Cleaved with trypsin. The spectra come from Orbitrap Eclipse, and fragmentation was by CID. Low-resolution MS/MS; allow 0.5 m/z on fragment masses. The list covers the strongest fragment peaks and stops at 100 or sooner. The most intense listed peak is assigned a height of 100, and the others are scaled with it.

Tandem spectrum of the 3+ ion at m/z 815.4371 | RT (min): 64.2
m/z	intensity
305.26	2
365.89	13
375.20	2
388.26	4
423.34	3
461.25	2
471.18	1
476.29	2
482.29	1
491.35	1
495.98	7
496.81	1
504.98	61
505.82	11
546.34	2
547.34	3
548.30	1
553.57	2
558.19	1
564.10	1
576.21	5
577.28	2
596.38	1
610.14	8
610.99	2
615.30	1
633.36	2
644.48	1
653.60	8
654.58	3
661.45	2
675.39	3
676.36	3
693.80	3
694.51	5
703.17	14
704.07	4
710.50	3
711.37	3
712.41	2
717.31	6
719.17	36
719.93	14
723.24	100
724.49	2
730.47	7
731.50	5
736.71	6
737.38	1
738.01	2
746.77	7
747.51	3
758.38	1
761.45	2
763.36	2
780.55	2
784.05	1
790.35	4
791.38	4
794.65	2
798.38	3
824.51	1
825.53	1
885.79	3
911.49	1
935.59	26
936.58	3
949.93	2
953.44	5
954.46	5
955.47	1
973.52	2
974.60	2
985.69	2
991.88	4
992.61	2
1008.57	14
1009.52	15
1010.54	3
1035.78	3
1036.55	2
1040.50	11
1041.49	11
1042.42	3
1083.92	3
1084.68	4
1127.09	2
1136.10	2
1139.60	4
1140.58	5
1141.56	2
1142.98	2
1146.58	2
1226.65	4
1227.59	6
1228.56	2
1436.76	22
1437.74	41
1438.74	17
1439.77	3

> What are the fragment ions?
y5 at 547.34, y6 +Q at 675.39, y7 +D at 790.35, y8 +Y at 953.44, y9 +S at 1040.50, y10 +V at 1139.60, y11 +S at 1226.65, y13 +PL at 1436.76, y13++ at 719.17, y17+++ at 723.24, b5 at 576.21, b6 +K(+304.21) at 1008.57, b6++ at 504.98, b9++ +PLS at 653.60, b10++ +V at 703.17, b5 M+1 at 577.28

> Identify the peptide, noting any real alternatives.
YDPSLK(+304.21)PLSVSYDQATSLR
Probability correct: 99%
Not ruled out: none